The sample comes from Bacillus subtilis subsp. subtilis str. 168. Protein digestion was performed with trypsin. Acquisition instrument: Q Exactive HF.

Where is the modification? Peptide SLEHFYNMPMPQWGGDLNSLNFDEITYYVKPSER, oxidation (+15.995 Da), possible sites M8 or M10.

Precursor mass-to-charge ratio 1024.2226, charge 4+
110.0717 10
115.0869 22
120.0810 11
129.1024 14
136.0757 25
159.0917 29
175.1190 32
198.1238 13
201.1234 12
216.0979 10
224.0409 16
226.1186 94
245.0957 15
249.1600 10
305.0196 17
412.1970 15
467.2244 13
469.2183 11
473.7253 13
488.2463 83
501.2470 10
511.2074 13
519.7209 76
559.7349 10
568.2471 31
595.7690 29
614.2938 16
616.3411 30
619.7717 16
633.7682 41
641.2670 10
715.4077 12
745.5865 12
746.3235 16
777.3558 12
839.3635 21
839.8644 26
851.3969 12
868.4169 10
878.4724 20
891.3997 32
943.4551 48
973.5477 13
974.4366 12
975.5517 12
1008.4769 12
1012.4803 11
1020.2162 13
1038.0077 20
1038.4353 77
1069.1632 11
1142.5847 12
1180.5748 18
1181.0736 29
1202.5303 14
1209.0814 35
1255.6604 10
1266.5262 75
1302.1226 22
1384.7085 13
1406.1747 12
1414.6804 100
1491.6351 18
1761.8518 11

Assigned site M8: SLEHFYNM[+15.9949]PMPQWGGDLNSLNFDEITYYVKPSER. Checked against b8++ at 519.7209, b9++ at 568.2471 and b8 at 1038.4353: M8 fits, no fit for M10.

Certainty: 0.99
Fragment annotation: 1414.6804 y24++; 226.1186 int(PQ); 488.2463 y4; 1038.4353 b8; 519.7209 b8++; 1266.5262 b10; 943.4551 y24+++; 633.7682 b10++; 1209.0814 y21++; 175.1190 y1; 891.3997 b7; 568.2471 b9++; 616.3411 y5; 159.0917 Imm-W; 1181.0736 y20++ 13C; 839.8644 b13++ 13C; 136.0757 Imm-Y; 1302.1226 y22++; 839.3635 b13++; 878.4724 y7; 1038.0077 y17++; 1180.5748 y20++; 1491.6351 b12; 746.3235 b12++; 614.2938 b5; 412.1970 int(PQW); 245.0957 int(M[+15.9949]P); 1202.5303 b10-CH4SO; 198.1238 int(PQ-CO); 467.2244 b4; 1384.7085 y11; 511.2074 b8-NH3++; 201.1234 b2; 715.4077 y6; 1406.1747 y24-NH3++; 777.3558 b6; 1142.5847 y9; 974.4366 b8-CH4SO; 120.0810 Imm-F; 469.2183 int(PQWG); 559.7349 b9-NH3++; 110.0717 Imm-H; 641.2670 int(PQWGGD); 868.4169 y22+++; 1255.6604 y10